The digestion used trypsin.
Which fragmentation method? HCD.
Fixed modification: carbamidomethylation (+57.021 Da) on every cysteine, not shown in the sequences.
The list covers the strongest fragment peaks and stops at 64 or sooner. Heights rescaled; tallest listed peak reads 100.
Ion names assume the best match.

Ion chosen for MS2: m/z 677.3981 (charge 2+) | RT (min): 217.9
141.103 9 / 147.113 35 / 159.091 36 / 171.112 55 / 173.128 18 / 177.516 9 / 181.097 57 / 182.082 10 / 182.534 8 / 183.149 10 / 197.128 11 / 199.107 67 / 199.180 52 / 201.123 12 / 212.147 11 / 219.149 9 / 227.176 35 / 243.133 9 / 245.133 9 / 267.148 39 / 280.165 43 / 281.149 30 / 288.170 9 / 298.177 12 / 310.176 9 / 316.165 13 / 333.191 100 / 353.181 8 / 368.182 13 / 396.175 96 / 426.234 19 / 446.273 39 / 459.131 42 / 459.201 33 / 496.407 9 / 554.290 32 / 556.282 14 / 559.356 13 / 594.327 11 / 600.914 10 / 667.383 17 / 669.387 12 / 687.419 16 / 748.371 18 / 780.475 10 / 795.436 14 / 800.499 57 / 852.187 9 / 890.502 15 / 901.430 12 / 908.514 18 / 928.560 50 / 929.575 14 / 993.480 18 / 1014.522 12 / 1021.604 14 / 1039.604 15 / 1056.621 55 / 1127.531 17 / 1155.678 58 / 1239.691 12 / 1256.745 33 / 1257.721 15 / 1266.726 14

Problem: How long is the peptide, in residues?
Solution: A total of 11 residues.

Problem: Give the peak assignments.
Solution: 147.11 (y1), 333.19 (y2), 446.27 (y3), 559.36 (y4), 687.42 (y5), 800.50 (y6), 928.56 (y7), 1056.62 (y8), 1155.68 (y9), 1256.75 (y10), 199.11 (b2), 298.18 (b3), 426.23 (b4), 554.29 (b5), 667.38 (b6), 795.44 (b7), 908.51 (b8), 1021.60 (b9), 316.17 (y2-NH3), 1039.60 (y8-NH3), 1239.69 (y10-NH3), 181.10 (b2-H2O), 280.17 (b3-H2O), 890.50 (b8-H2O), 171.11 (a2), 173.13 (int. TV-CO), 199.18 (int. IL-CO), 201.12 (int. TV), 227.18 (int. IL), 159.09 (imm(W))

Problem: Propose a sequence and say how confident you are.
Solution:
#1 PTVQQLQILWK | secure